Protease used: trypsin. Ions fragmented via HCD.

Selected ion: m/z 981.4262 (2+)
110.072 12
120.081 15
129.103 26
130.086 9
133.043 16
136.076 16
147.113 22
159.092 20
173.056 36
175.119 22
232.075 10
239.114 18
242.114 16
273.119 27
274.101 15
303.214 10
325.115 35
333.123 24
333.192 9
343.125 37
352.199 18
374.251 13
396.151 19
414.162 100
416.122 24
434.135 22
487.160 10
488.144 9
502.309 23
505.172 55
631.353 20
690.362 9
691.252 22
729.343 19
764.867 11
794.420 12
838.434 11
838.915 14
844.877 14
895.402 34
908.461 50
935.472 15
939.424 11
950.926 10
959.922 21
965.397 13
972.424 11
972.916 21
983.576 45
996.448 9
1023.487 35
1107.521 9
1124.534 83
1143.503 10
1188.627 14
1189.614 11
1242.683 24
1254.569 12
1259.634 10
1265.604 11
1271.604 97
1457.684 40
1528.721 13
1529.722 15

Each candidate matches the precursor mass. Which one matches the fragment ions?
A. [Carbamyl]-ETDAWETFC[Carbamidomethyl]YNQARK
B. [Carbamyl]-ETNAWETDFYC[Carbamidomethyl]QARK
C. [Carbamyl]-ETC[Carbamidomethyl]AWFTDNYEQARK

Answer: C
Matching b and y ions: 8 for A, 8 for B and 21 for C.

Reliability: secure
Identified fragments: 120.081 [immonium F], 129.103 [y1-H2O], 130.086 [y1-NH3], 133.043 [immonium C(cam)], 136.076 [immonium Y], 147.113 [y1], 159.092 [immonium W], 173.056 [b1], 232.075 [int. C[Carbamidomethyl]A], 274.101 [b2], 303.214 [y2], 333.123 [int. TC[Carbamidomethyl]A], 374.251 [y3], 416.122 [b3-H2O], 434.135 [b3], 487.160 [b4-H2O], 502.309 [y4], 505.172 [b4], 631.353 [y5], 691.252 [b5], 729.343 [y11^2], 764.867 [y12^2], 794.420 [y6], 844.877 [y13^2], 895.402 [y14^2], 908.461 [y7], 972.424 [p-H2O^2], 972.916 [p-NH3^2], 1023.487 [y8], 1124.534 [y9], 1254.569 [y10-NH3], 1271.604 [y10], 1457.684 [y11], 1528.721 [y12], 1529.722 [y12 13C]